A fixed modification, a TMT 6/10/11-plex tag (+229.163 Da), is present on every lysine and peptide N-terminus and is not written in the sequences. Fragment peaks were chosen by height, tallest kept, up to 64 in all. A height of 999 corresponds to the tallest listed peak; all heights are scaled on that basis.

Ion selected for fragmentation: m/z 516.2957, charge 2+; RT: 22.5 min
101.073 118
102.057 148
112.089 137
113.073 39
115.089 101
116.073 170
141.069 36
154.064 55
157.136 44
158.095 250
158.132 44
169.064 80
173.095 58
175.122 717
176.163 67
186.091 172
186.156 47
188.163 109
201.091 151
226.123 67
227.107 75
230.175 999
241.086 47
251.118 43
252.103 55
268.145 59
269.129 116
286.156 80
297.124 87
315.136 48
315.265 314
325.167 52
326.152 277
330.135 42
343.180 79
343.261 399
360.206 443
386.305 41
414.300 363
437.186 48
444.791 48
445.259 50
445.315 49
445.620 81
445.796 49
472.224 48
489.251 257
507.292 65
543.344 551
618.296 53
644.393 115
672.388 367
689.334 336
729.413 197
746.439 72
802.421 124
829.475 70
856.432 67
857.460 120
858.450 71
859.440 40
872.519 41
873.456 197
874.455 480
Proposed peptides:
  IAEEGQR (confidence 99%)
Monoisotopic mass: 1030.5610 Da
Precursor error: +15.3 ppm
Backbone bonds with an ion: 6 of 6
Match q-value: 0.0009
Precursor neutral mass: 1030.577 Da
Order taken from the database: none
Assigned peaks:
101.073: immonium Q
102.057: immonium E
112.089: immonium R-NH3
158.095: y(1)-NH3
173.095: internal AE-CO
175.122: y(1)
186.091: internal GQ
201.091: internal AE
230.175: cleaved tag
286.156: y(2)-NH3
297.124: internal EGQ-H2O
315.136: internal EGQ
315.265: a(1)
330.135: internal AEE
343.180: y(3)-NH3
343.261: b(1)
360.206: y(3)
386.305: a(2)
414.300: b(2)
472.224: y(4)-NH3
489.251: y(4)
507.292: prec-H2O++
543.344: b(3)
618.296: y(5)
644.393: a(4)
672.388: b(4)
689.334: y(6)
729.413: b(5)

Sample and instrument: Protease for the digest: trypsin. The spectra were recorded with HCD fragmentation.